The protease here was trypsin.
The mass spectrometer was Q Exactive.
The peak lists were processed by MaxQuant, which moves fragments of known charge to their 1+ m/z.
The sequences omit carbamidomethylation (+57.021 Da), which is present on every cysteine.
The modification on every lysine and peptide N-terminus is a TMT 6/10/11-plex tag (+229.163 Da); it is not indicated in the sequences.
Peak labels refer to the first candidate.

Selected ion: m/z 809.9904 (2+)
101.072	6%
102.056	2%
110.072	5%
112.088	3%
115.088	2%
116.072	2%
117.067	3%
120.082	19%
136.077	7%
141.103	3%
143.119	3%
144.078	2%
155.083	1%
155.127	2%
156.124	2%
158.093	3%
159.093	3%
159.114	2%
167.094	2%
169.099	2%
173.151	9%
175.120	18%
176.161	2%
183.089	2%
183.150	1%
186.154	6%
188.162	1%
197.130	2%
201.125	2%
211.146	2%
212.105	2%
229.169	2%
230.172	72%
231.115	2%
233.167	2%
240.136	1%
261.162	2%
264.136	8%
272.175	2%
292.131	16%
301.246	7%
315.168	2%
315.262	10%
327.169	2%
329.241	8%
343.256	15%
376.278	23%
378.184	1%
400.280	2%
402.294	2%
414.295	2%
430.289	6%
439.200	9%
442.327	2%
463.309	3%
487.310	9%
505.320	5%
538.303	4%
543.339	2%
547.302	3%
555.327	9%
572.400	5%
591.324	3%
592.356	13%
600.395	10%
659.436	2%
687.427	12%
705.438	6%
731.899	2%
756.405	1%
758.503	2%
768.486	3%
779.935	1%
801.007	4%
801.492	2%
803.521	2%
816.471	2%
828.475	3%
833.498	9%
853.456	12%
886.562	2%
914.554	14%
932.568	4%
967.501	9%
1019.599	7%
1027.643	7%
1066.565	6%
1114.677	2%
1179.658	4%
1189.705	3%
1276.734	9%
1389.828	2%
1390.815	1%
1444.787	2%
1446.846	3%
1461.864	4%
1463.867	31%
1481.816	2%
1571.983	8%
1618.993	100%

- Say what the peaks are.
  - 376.278: y1
- 505.320: y2
- 592.356: y3
- 705.438: y4
- 833.498: y5
- 932.568: y6
- 1019.599: y7
- 1189.705: y9
- 1276.734: y10
- 343.256: b1
- 430.289: b2
- 487.310: b3
- 600.395: b4
- 687.427: b5
- 914.554: b7
- 1027.643: b8
- 1114.677: b9
- 816.471: y5-NH3
- 768.486: b6-H2O
- 315.262: a1
- 402.294: a2
- 572.400: a4
- 659.436: a5
- 886.562: a7
- 1618.993: precursor
- 315.168: int. SVQ
- 101.072: immonium Q
- 230.172: whole tag

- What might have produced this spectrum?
  LSGLSVQISQ[+0.9840]K - 99%

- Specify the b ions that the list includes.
  b1, b2, b3, b4, b5, b7, b8 and b9.

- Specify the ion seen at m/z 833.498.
  The peak at m/z 833.498 is y5: the last 5 residues (QISQK), charge 1+.

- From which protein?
  Large ribosomal subunit protein bL9 (rplI, Q0K9E8), residues 72 to 82.